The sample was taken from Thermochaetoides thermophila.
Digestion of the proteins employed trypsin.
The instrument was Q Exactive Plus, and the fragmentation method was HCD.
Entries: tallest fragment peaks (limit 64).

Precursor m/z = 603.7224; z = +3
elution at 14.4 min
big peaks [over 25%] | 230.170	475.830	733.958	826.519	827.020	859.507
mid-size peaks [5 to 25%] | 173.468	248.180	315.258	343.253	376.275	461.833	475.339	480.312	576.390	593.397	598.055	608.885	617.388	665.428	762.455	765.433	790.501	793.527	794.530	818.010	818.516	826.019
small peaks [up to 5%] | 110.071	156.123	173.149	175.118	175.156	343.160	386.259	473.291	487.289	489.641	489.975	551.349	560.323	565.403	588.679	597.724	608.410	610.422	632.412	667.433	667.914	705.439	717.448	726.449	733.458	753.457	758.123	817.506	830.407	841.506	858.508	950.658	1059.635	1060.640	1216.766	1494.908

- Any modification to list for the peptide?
  Yes: a TMT 6/10/11-plex tag on the N-terminus, a TMT 6/10/11-plex tag on K4 and a TMT 6/10/11-plex tag on K10.

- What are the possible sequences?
  (+229.16)-LHIK(+229.16)PGETVK(+229.16), probability 0.99

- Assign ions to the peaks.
  376.275 is y1, 475.339 is y2, 576.390 is y3, 705.439 is y4, 762.455 is y5, 859.507 is y6, 1216.766 is y7, 608.885 is y7++, 665.428 is y8++, 733.958 is y9++, 489.641 is y9+++, 343.253 is b1, 480.312 is b2, 593.397 is b3, 950.658 is b4, 475.830 is b4++, 617.388 is b7++, 667.914 is b8++, 717.448 is b9++, 315.258 is a1, 565.403 is a3, 597.724 is p-H2O+++, 608.410 is HIK(+229.16) internal, 110.071 is immonium H, 230.170 is intact tag, 489.975 is y9+++ 13C, 598.055 is p-H2O+++ 13C